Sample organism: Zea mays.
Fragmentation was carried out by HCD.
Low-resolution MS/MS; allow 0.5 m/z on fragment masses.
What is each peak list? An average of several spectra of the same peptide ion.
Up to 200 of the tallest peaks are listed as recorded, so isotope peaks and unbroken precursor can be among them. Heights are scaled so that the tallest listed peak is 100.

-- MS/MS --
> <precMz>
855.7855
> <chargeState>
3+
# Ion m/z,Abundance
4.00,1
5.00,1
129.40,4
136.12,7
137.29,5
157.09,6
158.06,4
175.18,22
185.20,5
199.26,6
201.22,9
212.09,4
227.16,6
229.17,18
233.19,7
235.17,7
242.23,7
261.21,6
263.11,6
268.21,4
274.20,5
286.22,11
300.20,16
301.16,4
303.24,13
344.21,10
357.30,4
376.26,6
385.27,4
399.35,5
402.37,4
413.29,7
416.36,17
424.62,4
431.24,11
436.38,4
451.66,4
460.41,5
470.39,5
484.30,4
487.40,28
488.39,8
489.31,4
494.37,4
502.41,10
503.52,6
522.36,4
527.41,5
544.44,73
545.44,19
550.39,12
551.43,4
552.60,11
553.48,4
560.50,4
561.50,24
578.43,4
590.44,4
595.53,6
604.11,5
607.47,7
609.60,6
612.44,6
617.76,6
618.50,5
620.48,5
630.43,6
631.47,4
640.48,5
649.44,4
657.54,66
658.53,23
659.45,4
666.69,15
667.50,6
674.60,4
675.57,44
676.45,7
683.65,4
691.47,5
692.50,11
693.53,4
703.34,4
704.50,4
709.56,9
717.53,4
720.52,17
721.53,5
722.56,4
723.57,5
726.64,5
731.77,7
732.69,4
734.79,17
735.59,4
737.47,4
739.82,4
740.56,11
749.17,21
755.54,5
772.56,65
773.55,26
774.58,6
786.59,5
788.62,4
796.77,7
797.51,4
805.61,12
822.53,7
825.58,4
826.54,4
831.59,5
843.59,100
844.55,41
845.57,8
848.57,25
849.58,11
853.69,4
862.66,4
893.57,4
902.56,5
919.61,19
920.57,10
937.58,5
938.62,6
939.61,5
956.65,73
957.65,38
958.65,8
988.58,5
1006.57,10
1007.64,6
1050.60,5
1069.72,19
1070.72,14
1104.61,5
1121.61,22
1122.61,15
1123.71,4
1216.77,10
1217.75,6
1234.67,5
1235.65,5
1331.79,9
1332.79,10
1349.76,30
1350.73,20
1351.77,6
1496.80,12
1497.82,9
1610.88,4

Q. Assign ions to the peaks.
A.
* 175.18 = y(1) +R
* 303.24 = y(2) +Q
* 416.36 = y(3) +L
* 487.40 = y(4) +A
* 544.44 = y(5) +G
* 657.54 = y(6) +L
* 772.56 = y(7) +D
* 843.59 = y(8) +A
* 956.65 = y(9) +L
* 1069.72 = y(10) +L
* 1216.77 = y(11) +F
* 229.17 = b(2) +NN
* 300.20 = b(3) +A
* 413.29 = b(4) +L
* 550.39 = b(5) +H
* 607.47 = b(6) +G
* 720.52 = b(7) +L
* 848.57 = b(8) +Q
* 919.61 = b(9) +A
* 1006.57 = b(10) +S
* 1121.61 = b(11) +D
* 561.50 = b(11)^2+
* 1234.67 = b(12) +L
* 1349.76 = b(13) +D
* 675.57 = b(13)^2+
* 1496.80 = b(14) +F
* 749.17 = b(14)^2+
* 805.61 = b(15)^2+ +L
* 286.22 = y(2)-NH3
* 399.35 = y(3)-NH3
* 470.39 = y(4)-NH3
* 527.41 = y(5)-NH3
* 640.48 = y(6)-NH3
* 755.54 = y(7)-NH3
* 825.58 = y(8)-H2O
* 826.54 = y(8)-NH3
* 938.62 = y(9)-H2O
* 902.56 = b(9)-NH3
* 988.58 = b(10)-H2O
* 1104.61 = b(11)-NH3
* 201.22 = a(2)
* 692.50 = a(7)
* 666.69 = y(12)^2+ or b(13)-H2O^2+
* 1331.79 = y(12) or b(13)-H2O
* 488.39 = y(4) 13C
* 545.44 = y(5) 13C
* 551.43 = b(5) 13C
* 658.53 = y(6) 13C
* 721.53 = b(7) 13C
* 773.55 = y(7) 13C
* 844.55 = y(8) 13C
* 849.58 = b(8) 13C
* 920.57 = b(9) 13C
* 957.65 = y(9) 13C
* 1007.64 = b(10) 13C
* 1070.72 = y(10) 13C
* 1122.61 = b(11) 13C
* 1235.65 = b(12) 13C
* 1350.73 = b(13) 13C
* 1497.82 = b(14) 13C

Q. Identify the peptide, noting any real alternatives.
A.
#1 NNALHGLQASDLDFLLADLGALQR - 99%